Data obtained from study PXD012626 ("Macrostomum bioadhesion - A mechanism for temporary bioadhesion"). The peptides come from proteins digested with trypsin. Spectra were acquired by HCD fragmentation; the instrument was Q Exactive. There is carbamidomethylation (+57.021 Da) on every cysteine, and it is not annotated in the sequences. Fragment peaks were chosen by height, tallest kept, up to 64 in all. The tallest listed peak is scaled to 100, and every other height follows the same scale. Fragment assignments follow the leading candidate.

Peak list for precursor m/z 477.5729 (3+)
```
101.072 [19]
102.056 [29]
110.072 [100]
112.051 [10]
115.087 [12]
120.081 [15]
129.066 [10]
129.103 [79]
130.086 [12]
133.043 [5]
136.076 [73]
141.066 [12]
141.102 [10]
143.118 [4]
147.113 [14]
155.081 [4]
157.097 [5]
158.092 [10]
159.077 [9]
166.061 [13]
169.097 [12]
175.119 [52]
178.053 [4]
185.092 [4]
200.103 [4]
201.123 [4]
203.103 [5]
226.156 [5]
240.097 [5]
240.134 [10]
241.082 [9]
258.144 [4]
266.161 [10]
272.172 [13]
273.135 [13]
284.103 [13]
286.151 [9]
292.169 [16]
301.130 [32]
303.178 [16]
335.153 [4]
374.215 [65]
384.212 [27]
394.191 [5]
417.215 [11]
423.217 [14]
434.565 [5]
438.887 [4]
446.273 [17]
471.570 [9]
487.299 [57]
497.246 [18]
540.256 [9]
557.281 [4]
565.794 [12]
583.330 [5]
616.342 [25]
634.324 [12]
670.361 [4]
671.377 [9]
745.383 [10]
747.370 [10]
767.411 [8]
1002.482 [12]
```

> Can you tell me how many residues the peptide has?
Length: 11 residues.

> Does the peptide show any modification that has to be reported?
None to report.

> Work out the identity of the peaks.
175.119 [y1], 303.178 [y2], 374.215 [y3], 487.299 [y4], 616.342 [y5], 745.383 [y6], 1002.482 [y8], 565.794 [y9^2], 634.324 [y10^2], 423.217 [y10^3], 301.130 [b2], 158.092 [y1-NH3], 286.151 [y2-NH3], 557.281 [y9-NH3^2], 540.256 [b4-H2O], 335.153 [b5-NH3^2], 273.135 [a2], 471.570 [precursor-H2O^3], 200.103 [internal AQ], 240.134 [internal KE-H2O], 258.144 [internal KE], 266.161 [internal HK], 101.072 [imm(Q)], 102.056 [imm(E)], 110.072 [imm(H)], 136.076 [imm(Y)]

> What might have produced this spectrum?
YHKEQEELAQR
How sure: near certain